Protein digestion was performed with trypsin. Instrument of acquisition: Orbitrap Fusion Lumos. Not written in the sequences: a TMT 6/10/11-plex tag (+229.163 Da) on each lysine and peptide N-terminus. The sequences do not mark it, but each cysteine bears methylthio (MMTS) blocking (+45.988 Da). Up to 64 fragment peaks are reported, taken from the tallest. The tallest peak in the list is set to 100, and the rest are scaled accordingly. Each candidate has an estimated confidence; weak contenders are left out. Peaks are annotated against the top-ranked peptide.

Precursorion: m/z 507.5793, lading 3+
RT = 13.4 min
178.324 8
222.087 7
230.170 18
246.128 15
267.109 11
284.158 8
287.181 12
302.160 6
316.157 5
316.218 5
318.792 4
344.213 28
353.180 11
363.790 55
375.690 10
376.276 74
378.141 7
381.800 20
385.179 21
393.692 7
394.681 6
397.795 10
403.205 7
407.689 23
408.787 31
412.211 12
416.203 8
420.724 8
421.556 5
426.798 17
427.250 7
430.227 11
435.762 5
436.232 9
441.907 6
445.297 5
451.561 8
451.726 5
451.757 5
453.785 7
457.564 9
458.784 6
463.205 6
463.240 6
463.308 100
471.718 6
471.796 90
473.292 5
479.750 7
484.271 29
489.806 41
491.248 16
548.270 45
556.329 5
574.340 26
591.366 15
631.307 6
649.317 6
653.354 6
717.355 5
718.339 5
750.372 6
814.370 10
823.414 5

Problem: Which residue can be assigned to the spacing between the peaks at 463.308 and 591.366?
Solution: Taking the difference yields 128.058, in agreement with glutamine (Q), residue mass 128.059.

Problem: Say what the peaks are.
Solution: 230.170 [tag ion], 287.181 [y3-H2O²⁺], 316.218 [a1], 344.213 [b1], 376.276 [y1], 427.250 [b2-CH4SO], 445.297 [y2-H2O], 463.308 [y2], 484.271 [b3-CH4SO], 491.248 [b2], 548.270 [b3], 574.340 [y3-NH3], 591.366 [y3], 631.307 [b4-H2O], 649.317 [b4], 718.339 [b5-H3PO4]

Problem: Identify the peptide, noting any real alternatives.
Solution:
  NM[Oxidation]GTS[Phospho]NQSK | probable
  NM[Oxidation]GT[Phospho]SNQSK | outside chance